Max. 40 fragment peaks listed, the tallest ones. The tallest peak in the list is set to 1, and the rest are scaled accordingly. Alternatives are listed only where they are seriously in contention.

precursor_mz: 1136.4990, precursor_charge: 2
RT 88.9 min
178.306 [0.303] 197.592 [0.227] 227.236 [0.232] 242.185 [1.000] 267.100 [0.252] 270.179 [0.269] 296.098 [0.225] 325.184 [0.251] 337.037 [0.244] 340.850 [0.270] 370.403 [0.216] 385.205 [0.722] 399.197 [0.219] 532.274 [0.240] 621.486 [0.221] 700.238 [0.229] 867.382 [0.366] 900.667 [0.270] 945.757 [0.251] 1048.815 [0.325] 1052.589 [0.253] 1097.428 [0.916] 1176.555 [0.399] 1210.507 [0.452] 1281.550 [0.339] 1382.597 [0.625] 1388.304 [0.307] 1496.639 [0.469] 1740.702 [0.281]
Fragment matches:
867.382 y7
1097.428 y9 +DD
1210.507 y10 +L
1281.550 y11 +A
1382.597 y12 +T
1496.639 y13 +N
1740.702 y15 +DE
270.179 b2 +(+57.02)-VI
385.205 b3 +D
532.274 b4 +F
242.185 a2
Suggested sequence: (+57.02)-VIDFDENTALDDAEEESFR (leaning, 70%)
Neutral mass: 2270.983 Da

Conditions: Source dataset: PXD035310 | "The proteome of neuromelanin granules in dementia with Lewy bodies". Taxonomy: Homo sapiens. The proteins were cleaved with trypsin. Mass spectrometer Orbitrap Fusion Lumos, fragmentation HCD.